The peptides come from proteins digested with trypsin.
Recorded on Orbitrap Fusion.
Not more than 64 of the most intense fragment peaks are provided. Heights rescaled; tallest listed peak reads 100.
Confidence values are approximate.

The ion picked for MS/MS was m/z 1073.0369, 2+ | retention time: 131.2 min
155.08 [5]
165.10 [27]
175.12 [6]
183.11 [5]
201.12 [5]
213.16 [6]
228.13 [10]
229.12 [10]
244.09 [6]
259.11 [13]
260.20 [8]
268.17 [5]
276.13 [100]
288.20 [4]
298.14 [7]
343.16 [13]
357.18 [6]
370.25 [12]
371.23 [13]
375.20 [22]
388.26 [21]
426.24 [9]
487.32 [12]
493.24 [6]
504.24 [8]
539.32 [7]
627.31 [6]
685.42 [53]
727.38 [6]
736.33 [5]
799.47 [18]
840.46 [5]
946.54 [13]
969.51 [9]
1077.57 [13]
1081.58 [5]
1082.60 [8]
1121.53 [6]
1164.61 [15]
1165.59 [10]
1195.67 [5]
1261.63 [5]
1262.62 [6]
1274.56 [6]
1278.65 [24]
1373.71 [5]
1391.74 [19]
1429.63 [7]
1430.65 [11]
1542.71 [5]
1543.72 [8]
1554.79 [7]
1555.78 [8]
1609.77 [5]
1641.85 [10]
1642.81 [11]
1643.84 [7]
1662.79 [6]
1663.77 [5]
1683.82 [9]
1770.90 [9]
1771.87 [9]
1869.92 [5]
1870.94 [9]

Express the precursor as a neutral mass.
It comes to 2144.059 Da, via (m/z − 1.00728) × 2.

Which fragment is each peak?
- 260.20: y2 +LK
- 388.26: y3 +Q
- 487.32: y4 +V
- 685.42: y6 +PT
- 799.47: y7 +N
- 946.54: y8 +F
- 1077.57: y9 +M
- 1164.61: y10 +S
- 1278.65: y11 +N
- 1391.74: y12 +L
- 1554.79: y13 +Y
- 1641.85: y14 +S
- 1869.92: y16 +VE
- 276.13: b2 +FQ
- 375.20: b3 +V
- 504.24: b4 +E
- 370.25: y3-H2O
- 371.23: y3-NH3
- 1261.63: y11-NH3
- 1373.71: y12-H2O
- 259.11: b2-NH3
- 736.33: b6-H2O
- 183.11: internal TV-H2O
- 201.12: internal TV
- 228.13: internal QV
- 229.12: internal VE
- 357.18: internal QVE
- 426.24: internal PTVQ
- 539.32: internal PTVQL
- 1555.78: y13 isotope

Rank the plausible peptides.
{"FQVESYLNSMFNPTVQLK": 0.99}